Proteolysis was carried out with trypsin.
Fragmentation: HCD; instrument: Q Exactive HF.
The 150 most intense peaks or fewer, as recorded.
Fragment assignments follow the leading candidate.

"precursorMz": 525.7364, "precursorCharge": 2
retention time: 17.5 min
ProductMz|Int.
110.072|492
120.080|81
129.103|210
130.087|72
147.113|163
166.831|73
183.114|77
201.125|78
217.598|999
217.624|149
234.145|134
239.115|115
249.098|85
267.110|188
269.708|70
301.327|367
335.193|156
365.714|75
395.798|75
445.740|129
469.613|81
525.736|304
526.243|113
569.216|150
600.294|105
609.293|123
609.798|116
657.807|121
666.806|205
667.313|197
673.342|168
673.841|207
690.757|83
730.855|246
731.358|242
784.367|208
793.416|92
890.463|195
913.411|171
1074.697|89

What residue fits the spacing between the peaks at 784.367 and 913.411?
It works out to 129.044, which fits glutamate (E) (residue mass 129.043).

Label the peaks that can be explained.
- y1 +K, 147.11
- y2 +S, 234.15
- y3 +T, 335.19
- y8, 784.37
- y9 +E, 913.41
- b2 +HE, 267.11
- b6, 569.22
- y1-H2O, 129.10
- y1-NH3, 130.09
- b2-H2O, 249.10
- a2, 239.12
- precursor^2+, 525.74
- immonium H, 110.07
- immonium F, 120.08
- precursor^2+ isotope, 526.24

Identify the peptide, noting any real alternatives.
{"HECGAAFTSK": "99%"}

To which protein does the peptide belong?
Cullin-4A (Cul4a, Q3TCH7), residues 481 to 490; number of other genes with the same peptide: 1.

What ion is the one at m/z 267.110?
The signal at m/z 267.110 corresponds to b2, namely the first 2 residues (HE), charge 1+.

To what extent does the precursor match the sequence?
theoretical_mz=525.7373; error=-1.7 ppm.